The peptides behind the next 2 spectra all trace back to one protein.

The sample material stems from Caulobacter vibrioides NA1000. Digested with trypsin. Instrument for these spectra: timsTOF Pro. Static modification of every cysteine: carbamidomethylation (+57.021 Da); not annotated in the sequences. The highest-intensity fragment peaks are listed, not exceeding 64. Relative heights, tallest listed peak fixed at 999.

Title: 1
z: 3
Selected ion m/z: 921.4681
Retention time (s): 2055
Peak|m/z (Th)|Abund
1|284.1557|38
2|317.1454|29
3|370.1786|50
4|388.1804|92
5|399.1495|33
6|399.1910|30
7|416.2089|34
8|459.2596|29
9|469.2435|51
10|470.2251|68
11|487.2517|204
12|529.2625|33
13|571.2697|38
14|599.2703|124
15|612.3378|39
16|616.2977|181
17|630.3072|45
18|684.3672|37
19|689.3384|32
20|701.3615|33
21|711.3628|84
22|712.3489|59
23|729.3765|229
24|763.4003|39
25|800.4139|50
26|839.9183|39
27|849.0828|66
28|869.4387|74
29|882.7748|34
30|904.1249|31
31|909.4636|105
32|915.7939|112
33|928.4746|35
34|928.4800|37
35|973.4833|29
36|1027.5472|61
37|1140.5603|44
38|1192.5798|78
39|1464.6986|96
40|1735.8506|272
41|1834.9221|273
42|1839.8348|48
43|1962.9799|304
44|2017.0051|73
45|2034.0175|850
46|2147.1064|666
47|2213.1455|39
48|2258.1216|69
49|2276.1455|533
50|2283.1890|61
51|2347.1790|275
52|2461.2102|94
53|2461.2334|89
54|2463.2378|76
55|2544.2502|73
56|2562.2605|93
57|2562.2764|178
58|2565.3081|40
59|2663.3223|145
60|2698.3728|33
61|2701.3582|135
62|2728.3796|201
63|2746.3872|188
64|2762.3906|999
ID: VTTNAEIAQVGTISANGDKEVGEM(+15.99)IAK (prob. 0.99)
Ions assigned:
y7 763.4003
y11 1192.5798
y13(2+) 689.3384
y14 1464.6986
y16(2+) 839.9183
y17 1735.8506
y18 1834.9221
y19 1962.9799
y20 2034.0175
y21 2147.1064
y22 2276.1455
y23 2347.1790
y24 2461.2334
y25 2562.2764
y26 2663.3223
b4 416.2089
b5 487.2517
b6 616.2977
b7 729.3765
b8 800.4139
b9 928.4746
b10 1027.5472
y19-NH3(2+) 973.4833
y20-NH3 2017.0051
y22-H2O 2258.1216
y23-CH4SO 2283.1890
y25-H2O 2544.2502
b4-NH3 399.1910
b5-H2O 469.2435
b5-NH3 470.2251
b6-NH3 599.2703
b7-H2O 711.3628
b7-NH3 712.3489
a5 459.2596
prec-NH3(3+) 915.7939
prec 2762.3906
TTN internal 317.1454
TTNA internal 388.1804

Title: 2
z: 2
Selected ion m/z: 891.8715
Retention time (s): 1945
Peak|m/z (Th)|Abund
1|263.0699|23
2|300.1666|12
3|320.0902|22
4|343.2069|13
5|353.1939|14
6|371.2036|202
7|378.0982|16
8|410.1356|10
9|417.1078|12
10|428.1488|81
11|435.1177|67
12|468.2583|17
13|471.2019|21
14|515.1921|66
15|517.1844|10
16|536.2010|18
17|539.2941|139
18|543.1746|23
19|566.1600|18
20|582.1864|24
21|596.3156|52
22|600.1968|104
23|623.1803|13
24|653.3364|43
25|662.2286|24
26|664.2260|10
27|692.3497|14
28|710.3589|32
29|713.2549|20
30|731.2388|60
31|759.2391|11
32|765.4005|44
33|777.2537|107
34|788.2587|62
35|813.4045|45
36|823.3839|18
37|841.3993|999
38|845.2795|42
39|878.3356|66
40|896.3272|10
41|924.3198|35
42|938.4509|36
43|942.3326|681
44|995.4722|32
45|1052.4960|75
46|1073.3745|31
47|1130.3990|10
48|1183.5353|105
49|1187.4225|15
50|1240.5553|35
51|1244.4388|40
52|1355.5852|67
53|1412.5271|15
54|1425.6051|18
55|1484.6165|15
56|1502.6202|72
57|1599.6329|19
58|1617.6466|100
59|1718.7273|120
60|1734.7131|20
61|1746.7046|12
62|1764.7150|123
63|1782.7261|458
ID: KGGGAPAGGGMPGGMGDM(+15.99)DF (prob. 0.99)
Ions assigned:
y3 428.1488
y4 543.1746
y5 600.1968
y6 731.2388
y7 788.2587
y8 845.2795
y9 942.3326
y10 1073.3745
y11 1130.3990
y12 1187.4225
y13 1244.4388
y15 1412.5271
b4 300.1666
b5 371.2036
b6 468.2583
b7 539.2941
b8 596.3156
b9 653.3364
b10 710.3589
b11 841.3993
b12 938.4509
b13 995.4722
b14 1052.4960
b15 1183.5353
b16 1240.5553
b17 1355.5852
b18 1502.6202
b19 1617.6466
y3-H2O 410.1356
y5-CH4SO 536.2010
y5-H2O 582.1864
y9-CH4SO 878.3356
y9-H2O 924.3198
b5-H2O 353.1939
b10-H2O 692.3497
b11-H2O 823.3839
b18-H2O 1484.6165
b19-H2O 1599.6329
a5 343.2069
a11 813.4045
prec 1782.7261
DM(+15.99) internal 263.0699
GDM(+15.99) internal 320.0902
DM(+15.99)D internal 378.0982
GDM(+15.99)D internal 435.1177
PAGGGM internal 471.2019
PGGMGD internal 515.1921

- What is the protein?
  Chaperonin GroEL (groEL, B8H163).

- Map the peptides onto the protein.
  VTTNAEIAQVGTISANGDKEVGEMIAK (138-164), KGGGAPAGGGMPGGMGDMDF (528-547).

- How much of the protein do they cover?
  The protein has 547 residues and they cover 47 of them (9%).